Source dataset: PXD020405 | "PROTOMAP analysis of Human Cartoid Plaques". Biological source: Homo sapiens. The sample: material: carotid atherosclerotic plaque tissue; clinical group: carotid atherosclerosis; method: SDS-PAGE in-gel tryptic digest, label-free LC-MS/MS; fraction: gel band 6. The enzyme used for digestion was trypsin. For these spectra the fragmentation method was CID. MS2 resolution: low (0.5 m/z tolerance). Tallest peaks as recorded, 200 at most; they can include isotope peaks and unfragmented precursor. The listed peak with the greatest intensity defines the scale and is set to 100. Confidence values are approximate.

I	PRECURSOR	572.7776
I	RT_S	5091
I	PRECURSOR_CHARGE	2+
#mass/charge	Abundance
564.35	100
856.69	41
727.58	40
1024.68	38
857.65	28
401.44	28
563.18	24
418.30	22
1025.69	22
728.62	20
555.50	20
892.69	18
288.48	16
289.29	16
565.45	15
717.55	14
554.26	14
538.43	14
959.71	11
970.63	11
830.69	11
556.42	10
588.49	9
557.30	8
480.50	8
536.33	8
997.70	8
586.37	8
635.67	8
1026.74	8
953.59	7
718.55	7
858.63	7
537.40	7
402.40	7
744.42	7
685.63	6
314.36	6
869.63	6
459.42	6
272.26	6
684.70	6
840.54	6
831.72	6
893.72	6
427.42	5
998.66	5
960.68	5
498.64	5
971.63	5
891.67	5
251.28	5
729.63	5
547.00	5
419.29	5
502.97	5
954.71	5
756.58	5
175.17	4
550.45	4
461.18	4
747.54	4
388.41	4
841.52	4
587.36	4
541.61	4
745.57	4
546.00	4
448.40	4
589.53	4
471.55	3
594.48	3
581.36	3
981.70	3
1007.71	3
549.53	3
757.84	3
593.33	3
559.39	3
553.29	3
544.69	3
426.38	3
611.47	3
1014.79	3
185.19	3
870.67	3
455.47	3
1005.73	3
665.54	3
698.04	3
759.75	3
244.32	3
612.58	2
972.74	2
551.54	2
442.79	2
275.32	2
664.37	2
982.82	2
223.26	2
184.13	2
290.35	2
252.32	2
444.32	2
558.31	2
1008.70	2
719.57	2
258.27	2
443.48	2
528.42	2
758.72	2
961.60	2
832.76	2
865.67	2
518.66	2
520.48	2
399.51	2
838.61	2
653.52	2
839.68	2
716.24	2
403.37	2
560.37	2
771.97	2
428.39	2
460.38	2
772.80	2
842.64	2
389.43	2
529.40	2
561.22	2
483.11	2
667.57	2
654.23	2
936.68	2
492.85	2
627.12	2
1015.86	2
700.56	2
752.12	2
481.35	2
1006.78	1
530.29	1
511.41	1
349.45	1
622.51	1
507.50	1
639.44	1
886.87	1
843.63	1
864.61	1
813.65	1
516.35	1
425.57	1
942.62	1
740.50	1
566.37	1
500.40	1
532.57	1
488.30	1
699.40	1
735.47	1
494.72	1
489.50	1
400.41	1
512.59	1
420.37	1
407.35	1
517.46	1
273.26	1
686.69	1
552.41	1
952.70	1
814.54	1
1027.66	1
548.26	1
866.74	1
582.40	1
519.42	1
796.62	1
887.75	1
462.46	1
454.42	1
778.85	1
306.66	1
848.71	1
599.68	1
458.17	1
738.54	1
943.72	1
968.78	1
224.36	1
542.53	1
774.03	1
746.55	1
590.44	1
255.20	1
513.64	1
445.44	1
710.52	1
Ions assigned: y2 = 288.48 | y3 = 401.44 | y5 = 727.58 | y6 = 856.69 | b2 = 289.29 | b3 = 418.30 | b4 = 581.36 | b5 = 744.42 | b2-NH3 = 272.26 | b6-NH3 = 840.54 | y7 or b7 = 970.63 | y3 M+1 = 402.40 | b3 M+1 = 419.29 | b4 M+1 = 582.40 | y5 M+1 = 728.62 | b5 M+1 = 745.57 | b6-NH3 M+1 = 841.52 | y6 M+1 = 857.65
Peptide: C(pam)NEYYLLR
Chance of being right: 70%
Precursor neutral mass: 1143.541 Da